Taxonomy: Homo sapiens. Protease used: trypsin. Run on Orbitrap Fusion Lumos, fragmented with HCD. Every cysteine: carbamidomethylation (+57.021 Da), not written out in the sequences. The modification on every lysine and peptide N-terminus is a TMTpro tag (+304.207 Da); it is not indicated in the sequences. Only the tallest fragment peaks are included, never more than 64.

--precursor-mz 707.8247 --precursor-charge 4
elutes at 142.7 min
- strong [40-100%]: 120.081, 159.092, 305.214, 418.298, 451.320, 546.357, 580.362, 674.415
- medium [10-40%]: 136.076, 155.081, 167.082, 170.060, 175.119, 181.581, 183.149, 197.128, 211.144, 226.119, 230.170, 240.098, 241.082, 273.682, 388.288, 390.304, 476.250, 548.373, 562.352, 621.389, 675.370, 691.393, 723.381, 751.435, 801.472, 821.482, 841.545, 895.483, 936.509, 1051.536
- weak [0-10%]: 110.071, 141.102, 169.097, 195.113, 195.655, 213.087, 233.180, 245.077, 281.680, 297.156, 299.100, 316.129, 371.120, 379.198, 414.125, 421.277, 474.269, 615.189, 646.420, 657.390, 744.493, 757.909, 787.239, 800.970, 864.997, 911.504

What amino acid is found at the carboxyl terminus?
K = lysine.

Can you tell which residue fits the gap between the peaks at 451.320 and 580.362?
For a gap of 129.042, the match is glutamate (E), with residue mass 129.043.

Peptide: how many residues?
The peptide is 18 residues long.

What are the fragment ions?
  451.320 y1
  580.362 y2
  895.483 y4
  418.298 b1
  546.357 b2
  674.415 b3
  821.482 b4
  936.509 b5
  1051.536 b6
  562.352 y2-H2O
  281.680 y2-H2O(2+)
  691.393 y3-H2O
  657.390 b3-NH3
  390.304 a1
  646.420 a3
  245.077 internal DE
  316.129 internal WE
  120.081 Imm-F
  159.092 Imm-W
  305.214 tag ion

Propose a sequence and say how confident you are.
IQQFDDGGS[+79.9663]DEEDIWEEK (99%)

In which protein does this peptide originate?
Serine/threonine-protein phosphatase 6 regulatory subunit 3 (PPP6R3, Q5H9R7), residues 609 to 626.

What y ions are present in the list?
y1, y2 and y4.

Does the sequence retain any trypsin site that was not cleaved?
No missed sites.